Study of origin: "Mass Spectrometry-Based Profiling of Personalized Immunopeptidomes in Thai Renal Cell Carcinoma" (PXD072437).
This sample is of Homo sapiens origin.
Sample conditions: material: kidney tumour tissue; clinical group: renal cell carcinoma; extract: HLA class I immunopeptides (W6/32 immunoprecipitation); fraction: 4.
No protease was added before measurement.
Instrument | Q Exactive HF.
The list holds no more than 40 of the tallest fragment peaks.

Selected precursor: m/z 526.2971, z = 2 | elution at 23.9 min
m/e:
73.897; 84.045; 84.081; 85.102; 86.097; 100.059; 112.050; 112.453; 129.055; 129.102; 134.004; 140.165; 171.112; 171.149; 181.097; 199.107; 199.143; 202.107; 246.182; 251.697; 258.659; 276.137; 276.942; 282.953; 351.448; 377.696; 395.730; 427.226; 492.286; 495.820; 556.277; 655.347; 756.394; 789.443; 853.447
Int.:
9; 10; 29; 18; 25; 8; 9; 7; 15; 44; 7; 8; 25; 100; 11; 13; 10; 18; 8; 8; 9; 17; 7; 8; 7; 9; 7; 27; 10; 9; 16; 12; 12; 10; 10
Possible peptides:
* VVPTVYM(+15.99)KV, 99%
Modified residues: oxidation on M7; Mass error: +1.2 ppm; Matched intensity: 43%; Bonds covered: 5 of 8; Organism: Homo sapiens; Precursor neutral mass: 1050.580 Da; Order not shown by the fragments: Y6-M7, K8-V9
Peak annotations:
  84.081 Imm-K-NH3
  171.149 a2
  199.143 b2
  246.182 y2
  427.226 y7²⁺
  556.277 y4
  655.347 y5
  756.394 y6
  789.443 y7-CH4SO
  853.447 y7